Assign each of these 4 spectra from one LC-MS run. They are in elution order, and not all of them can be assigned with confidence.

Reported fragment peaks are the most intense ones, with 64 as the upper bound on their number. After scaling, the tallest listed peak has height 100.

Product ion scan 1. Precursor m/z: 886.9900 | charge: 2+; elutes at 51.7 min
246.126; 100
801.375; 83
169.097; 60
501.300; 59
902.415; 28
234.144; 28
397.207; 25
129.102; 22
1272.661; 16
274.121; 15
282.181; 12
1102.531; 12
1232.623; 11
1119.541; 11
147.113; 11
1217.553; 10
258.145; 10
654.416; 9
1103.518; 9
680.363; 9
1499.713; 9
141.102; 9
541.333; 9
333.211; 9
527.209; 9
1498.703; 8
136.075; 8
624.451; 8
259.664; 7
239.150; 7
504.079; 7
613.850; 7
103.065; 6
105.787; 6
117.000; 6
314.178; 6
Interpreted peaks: none made
Sequence: none found
Neutral mass: 1771.965 Da

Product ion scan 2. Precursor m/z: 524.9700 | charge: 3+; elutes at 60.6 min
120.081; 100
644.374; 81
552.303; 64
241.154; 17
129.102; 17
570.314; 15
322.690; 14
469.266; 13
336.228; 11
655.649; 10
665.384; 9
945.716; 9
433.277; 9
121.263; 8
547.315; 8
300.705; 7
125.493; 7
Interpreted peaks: 120.081 (imm. F), 129.102 (y1-H2O), 241.154 (b2), 322.690 (y6(2+)), 336.228 (b3-H2O), 433.277 (y4), 469.266 (b4), 547.315 (y5), 552.303 (b5-H2O), 570.314 (b5), 644.374 (y6), 665.384 (b6-H2O)
Sequence: [Delta:H(2)C(2)]-LTLDTIFVPNTGKK (40%)
Neutral mass: 1571.888 Da

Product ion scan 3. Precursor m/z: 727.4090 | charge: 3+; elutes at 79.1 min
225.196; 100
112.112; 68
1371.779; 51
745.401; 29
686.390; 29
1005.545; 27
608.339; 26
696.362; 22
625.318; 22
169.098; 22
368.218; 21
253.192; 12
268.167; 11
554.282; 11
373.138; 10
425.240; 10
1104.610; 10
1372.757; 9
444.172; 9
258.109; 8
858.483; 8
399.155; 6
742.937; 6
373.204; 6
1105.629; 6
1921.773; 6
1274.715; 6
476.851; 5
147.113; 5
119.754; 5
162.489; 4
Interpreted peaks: 112.112 (a1), 147.113 (y1), 169.098 (int PA), 225.196 (a2), 253.192 (b2), 258.109 (int GEA), 268.167 (int PAV), 368.218 (b3), 373.138 (int DGEA), 373.204 (y7(2+)), 425.240 (b4), 554.282 (b5), 608.339 (y6), 625.318 (b6), 686.390 (y13(2+)), 696.362 (b7), 742.937 (y14(2+)), 745.401 (y7), 858.483 (y8), 1005.545 (y9), 1104.610 (y10), 1274.715 (y12), 1371.779 (y13)
Sequence: [Delta:H(2)C(2)]-LLDGEAALPAVVFLHGLFGSK (90%)
Modified residues: an acetaldehyde adduct on the N-terminus
Neutral mass: 2179.205 Da

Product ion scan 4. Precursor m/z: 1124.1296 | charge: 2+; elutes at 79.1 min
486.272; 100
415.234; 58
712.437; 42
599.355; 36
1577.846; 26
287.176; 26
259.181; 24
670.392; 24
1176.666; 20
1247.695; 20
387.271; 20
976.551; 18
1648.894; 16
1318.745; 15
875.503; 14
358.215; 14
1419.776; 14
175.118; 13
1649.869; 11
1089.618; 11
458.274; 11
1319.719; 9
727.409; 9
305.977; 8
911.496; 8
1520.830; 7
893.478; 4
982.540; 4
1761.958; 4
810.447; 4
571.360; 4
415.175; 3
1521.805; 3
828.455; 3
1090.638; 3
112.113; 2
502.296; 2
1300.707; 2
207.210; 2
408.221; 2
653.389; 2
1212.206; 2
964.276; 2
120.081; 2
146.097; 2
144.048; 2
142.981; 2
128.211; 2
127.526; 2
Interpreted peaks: 112.113 (a1), 120.081 (imm. F), 175.118 (y1), 259.181 (a2), 287.176 (b2), 358.215 (b3), 387.271 (y3), 415.234 (b4), 458.274 (a5), 486.272 (b5), 502.296 (y4), 571.360 (a6), 599.355 (b6), 670.392 (b7), 712.437 (y6), 727.409 (b8), 810.447 (b9-H2O), 828.455 (b9), 875.503 (y7), 911.496 (b10-H2O), 976.551 (y8), 982.540 (b11-H2O), 1089.618 (y9), 1176.666 (y10), 1247.695 (y11), 1300.707 (y12-H2O), 1318.745 (y12), 1419.776 (y13), 1520.830 (y14), 1577.846 (y15), 1648.894 (y16), 1761.958 (y17)
Sequence: [Delta:H(2)C(2)]-LFAGALAGTTAASLTYPLDLVR (90%)
Modified residues: an acetaldehyde adduct on the N-terminus
Neutral mass: 2246.245 Da

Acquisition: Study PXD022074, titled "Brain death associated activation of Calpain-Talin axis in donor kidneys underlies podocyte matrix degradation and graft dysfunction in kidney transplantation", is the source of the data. Source species: Homo sapiens. The sample: run type: fraction series; material: kidney cortex biopsy, pooled; fraction: gel slice 17. Cleavage enzyme: trypsin. MS used: Q Exactive HF.